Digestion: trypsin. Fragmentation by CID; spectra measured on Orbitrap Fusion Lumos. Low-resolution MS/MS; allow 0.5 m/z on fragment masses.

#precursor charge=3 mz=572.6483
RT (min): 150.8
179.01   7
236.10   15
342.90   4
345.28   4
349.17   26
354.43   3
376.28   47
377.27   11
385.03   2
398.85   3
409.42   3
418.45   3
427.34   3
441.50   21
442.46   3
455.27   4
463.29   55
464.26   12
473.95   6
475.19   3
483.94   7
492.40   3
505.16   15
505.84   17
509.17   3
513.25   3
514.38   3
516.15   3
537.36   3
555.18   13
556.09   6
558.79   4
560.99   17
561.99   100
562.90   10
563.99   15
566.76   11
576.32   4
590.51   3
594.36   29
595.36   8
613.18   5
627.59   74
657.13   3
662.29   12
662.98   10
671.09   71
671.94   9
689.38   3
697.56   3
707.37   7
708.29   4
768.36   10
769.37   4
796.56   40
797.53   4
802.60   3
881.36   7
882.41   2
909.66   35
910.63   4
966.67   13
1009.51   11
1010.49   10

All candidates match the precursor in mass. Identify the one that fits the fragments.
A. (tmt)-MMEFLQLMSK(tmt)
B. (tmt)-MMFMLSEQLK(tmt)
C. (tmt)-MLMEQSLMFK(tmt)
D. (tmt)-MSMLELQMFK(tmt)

(tmt)-MMEFLQLMSK(tmt), option A.

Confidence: 0.99
Annotated peaks:
* 376.28 = y1
* 377.27 = y1 M+1
* 418.45 = y5^2
* 441.50 = b5^2
* 463.29 = y2
* 492.40 = b2
* 505.16 = b6^2
* 561.99 = b7^2
* 566.76 = precursor-H2O^3
* 576.32 = y3-H2O
* 594.36 = y3
* 595.36 = y3 M+1
* 627.59 = b8^2
* 662.29 = b9-H2O^2 or b9-NH3^2
* 671.09 = b9^2
* 689.38 = y4-H2O
* 707.37 = y4
* 708.29 = y4 M+1
* 768.36 = b4
* 769.37 = b4 M+1
* 881.36 = b5
* 882.41 = b5 M+1
* 1009.51 = b6